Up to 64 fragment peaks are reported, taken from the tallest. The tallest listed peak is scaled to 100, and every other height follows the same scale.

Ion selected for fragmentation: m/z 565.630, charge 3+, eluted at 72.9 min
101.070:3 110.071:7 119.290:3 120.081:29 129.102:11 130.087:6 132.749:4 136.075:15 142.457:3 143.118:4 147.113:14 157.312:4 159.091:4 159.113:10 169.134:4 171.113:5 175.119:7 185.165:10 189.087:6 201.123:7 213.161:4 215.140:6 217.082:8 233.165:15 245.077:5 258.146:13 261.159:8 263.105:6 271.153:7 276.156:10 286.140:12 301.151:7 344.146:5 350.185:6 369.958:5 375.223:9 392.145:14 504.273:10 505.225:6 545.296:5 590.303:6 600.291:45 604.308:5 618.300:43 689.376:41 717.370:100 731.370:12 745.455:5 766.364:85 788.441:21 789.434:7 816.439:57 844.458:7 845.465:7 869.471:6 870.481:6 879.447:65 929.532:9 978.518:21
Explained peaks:
- 120.081: Imm-F
- 129.102: y1-H2O
- 130.087: y1-NH3
- 136.075: Imm-Y
- 147.113: y1
- 185.165: internal VL-CO
- 213.161: internal VL
- 217.082: internal DE-CO
- 233.165: internal LF-CO
- 245.077: internal DE
- 258.146: y2-H2O
- 261.159: internal LF
- 263.105: internal FD
- 271.153: b2
- 276.156: y2
- 344.146: internal DEV
- 350.185: b6-H2O^2
- 375.223: y3
- 392.145: internal FDE
- 504.273: y4
- 590.303: a5
- 600.291: b5-H2O
- 618.300: b5
- 689.376: a6
- 717.370: b6
- 766.364: y6
- 788.441: a7
- 816.439: b7
- 879.447: y7
- 978.518: y8
Shortlist:
1) RNPYSVVLFDEVEK [high]
PTMs: none
Elemental formula: C77H119N19O24
Monoisotopic mass: 1693.8675 Da
From protein: Heat shock protein 101, putative (TGME49_257990, S8GLC5)
Residues the ladder does not order: R1-N2, P3-S5, F9-D10

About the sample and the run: The sample under study is from Toxoplasma gondii ME49. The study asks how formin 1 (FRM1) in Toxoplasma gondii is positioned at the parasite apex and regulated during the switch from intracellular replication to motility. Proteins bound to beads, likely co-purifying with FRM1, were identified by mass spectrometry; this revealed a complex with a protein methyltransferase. Conditions of this sample: strain: ME49; extract: in-gel tryptic digest. Peptides were produced with trypsin as the protease. Recorded on Orbitrap Eclipse.